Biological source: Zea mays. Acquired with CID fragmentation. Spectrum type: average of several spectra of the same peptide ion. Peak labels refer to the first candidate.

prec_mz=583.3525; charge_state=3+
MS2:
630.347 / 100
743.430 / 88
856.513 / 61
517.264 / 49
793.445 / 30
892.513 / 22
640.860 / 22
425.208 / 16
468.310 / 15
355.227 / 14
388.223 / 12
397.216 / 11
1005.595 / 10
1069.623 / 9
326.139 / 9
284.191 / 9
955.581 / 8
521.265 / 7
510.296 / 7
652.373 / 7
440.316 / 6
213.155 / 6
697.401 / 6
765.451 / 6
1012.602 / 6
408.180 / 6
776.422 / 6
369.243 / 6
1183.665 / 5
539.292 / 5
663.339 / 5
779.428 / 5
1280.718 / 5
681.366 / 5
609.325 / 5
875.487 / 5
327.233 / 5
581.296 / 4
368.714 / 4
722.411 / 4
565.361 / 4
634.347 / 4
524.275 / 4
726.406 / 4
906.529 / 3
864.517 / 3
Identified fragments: {"y5": 630.347, "y6": 743.430, "y7": 856.513, "y4": 517.264, "b9": 793.445, "b10": 892.513, "y12^2": 640.860, "int PNGGV": 425.208, "b5": 468.310, "b4": 355.227, "y3": 388.223, "b11": 1005.595, "y10": 1069.623, "int PNGG": 326.139, "b3": 284.191, "y8": 955.581, "a5": 440.316, "b2": 213.155, "y13^2": 697.401, "a9": 765.451, "y9": 1012.602, "b9-17": 776.422, "y11": 1183.665, "y12": 1280.718, "b10-17": 875.487, "a4": 327.233, "b6": 565.361, "y6-17": 726.406, "a10": 864.517}
Peptide call: LVAALPNGGVLLLENVR (confidence 99%)
Order taken from the database: L1-V2, N15-R17